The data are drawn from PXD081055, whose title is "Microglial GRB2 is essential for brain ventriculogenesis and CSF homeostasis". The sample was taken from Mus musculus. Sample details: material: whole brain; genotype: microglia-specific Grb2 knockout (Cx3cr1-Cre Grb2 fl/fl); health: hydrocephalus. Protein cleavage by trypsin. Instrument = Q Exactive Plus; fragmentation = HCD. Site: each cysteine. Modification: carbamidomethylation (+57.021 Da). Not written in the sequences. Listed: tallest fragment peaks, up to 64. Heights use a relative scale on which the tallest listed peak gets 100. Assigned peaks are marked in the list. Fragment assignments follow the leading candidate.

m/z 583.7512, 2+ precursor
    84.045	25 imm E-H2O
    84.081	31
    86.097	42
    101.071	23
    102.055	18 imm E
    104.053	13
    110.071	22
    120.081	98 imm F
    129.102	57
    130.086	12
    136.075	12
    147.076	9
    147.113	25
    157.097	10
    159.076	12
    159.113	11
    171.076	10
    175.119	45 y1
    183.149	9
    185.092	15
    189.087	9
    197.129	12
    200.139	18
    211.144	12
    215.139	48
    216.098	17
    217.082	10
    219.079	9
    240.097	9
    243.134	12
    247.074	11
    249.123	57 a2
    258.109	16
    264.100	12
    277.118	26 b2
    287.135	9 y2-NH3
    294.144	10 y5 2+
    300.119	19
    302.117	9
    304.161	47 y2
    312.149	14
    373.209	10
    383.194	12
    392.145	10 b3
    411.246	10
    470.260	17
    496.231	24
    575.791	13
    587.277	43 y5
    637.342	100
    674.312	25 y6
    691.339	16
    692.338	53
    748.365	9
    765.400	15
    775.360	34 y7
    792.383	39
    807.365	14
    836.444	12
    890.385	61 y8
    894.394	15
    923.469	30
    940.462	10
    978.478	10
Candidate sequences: {"FEDTSPADER": "very strong, 99%"}
Modifications: none; Calculated monoisotopic mass: 1165.4887 Da; Mass error: -0.8 ppm; Explained intensity: 35%; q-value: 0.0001; Order not fixed by the main ion series: F1-E2, P6-D8